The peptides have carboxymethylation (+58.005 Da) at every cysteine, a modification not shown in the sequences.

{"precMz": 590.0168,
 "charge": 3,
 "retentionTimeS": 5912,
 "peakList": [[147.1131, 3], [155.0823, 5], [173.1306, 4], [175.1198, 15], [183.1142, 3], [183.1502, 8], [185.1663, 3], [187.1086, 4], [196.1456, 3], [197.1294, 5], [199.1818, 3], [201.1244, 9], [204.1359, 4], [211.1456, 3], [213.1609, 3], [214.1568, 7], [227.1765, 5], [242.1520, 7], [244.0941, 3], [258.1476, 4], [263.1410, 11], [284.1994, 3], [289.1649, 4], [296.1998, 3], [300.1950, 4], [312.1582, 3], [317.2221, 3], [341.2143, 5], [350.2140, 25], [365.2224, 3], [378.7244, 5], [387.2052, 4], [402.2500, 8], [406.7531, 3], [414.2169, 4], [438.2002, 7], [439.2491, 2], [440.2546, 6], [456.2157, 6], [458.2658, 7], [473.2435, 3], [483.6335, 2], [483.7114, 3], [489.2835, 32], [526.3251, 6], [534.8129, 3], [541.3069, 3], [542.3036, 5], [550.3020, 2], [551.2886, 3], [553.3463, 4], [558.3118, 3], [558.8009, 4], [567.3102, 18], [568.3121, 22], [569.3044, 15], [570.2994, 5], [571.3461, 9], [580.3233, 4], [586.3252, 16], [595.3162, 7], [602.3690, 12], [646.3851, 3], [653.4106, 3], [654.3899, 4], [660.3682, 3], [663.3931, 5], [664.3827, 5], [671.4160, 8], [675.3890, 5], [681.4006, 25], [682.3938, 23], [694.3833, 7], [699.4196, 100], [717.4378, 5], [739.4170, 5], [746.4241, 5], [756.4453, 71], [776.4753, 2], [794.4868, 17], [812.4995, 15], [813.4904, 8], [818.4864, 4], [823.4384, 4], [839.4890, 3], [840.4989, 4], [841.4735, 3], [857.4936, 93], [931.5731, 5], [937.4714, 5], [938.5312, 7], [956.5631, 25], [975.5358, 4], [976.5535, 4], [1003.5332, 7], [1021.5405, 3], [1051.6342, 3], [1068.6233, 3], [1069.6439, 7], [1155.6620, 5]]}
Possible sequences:
* QLSSGLLLVTGPLSLNR, firm, 99%
Theoretical neutral mass: 1767.0254 Da | Matched intensity: 70% | Bond coverage: 12 of 16 | Measured neutral mass: 1767.029 Da | Order not fixed by the main ion series: Q1-L2, S3-G5
Matched peaks:
| m/z | ion |
|---|---|
| 175.12 | y1 |
| 289.16 | y2 |
| 402.25 | y3 |
| 489.28 | y4 |
| 602.37 | y5 |
| 699.42 | y6 |
| 350.21 | y6++ |
| 756.45 | y7 |
| 378.72 | y7++ |
| 857.49 | y8 |
| 956.56 | y9 |
| 242.15 | b2 |
| 473.24 | b5 |
| 586.33 | b6 |
| 812.50 | b8 |
| 1069.64 | b11 |
| 682.39 | y6-NH3 |
| 341.21 | y6-H2O++ |
| 739.42 | y7-NH3 |
| 839.49 | y8-H2O |
| 526.33 | y10-H2O++ |
| 312.16 | b3-NH3 |
| 456.22 | b5-NH3 |
| 568.31 | b6-H2O |
| 569.30 | b6-NH3 |
| 681.40 | b7-H2O |
| 794.49 | b8-H2O |
| 1051.63 | b11-H2O |
| 214.16 | a2 |
| 155.08 | int. GP |
| 173.13 | int. LS-CO |
| 183.11 | int. LS-H2O |
| 183.15 | int. PL-CO |
| 185.17 | int. LV-CO |
| 199.18 | int. LL-CO |
| 201.12 | int. LS |
| 211.15 | int. PL |
| 213.16 | int. LV |
| 227.18 | int. LL |
| 258.15 | int. SGL |
| 284.20 | int. GLL |
Probable second peptide in the scan: DKNALQNIILYHLTPGVFIGK, 4+, precursor 589.34. Ions: y1 147.11, y2 204.14, y3 317.22, y7 717.44, y8 818.49, y9 931.57

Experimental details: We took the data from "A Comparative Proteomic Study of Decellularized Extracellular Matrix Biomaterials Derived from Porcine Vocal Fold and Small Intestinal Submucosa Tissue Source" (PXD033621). The sample under study is from Sus scrofa. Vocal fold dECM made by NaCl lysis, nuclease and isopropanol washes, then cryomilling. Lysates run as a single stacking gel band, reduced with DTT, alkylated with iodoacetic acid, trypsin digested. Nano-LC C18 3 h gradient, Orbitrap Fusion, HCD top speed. Sample details: material: small intestinal submucosa; treatment: decellularized (commercial). Digestion protease: trypsin. Instrument of acquisition: Orbitrap Fusion.